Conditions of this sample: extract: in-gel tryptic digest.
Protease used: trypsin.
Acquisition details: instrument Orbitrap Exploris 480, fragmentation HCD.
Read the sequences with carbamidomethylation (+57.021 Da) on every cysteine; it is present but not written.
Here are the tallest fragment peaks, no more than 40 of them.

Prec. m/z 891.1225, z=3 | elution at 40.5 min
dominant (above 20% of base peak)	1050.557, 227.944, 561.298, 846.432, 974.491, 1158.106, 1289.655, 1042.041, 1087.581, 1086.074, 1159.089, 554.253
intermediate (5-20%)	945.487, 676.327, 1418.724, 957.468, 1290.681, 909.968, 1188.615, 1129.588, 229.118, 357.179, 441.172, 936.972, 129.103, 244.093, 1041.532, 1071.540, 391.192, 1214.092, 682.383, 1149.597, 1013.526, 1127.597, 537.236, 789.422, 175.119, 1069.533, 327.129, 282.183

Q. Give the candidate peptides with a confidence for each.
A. LDQGSAPLAGTNKETTIQGLDGLSER
Certainty: 99%

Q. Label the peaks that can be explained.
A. y(1) (175.119) | y(3) (391.192) | y(5) (561.298) | y(6) (676.327) | y(7) (789.422) | y(8) (846.432) | y(9) (974.491) | y(10) (1087.581) | y(11) (1188.615) | y(12) (1289.655) | y(13) (1418.724) | y(17) 2+ (909.968) | y(18) 2+ (945.487) | y(20) 2+ (1050.557) | y(21) 2+ (1086.074) | y(22) 2+ (1129.588) | y(23) 2+ (1158.106) | b(2) (229.118) | b(3) (357.179) | y(9)-NH3 (957.468) | y(18)-NH3 2+ (936.972) | y(20)-H2O 2+ (1041.532) | y(20)-NH3 2+ (1042.041) | y(23)-NH3 2+ (1149.597) | b(6)-H2O (554.253) | internal DQ (244.093) | internal APL (282.183)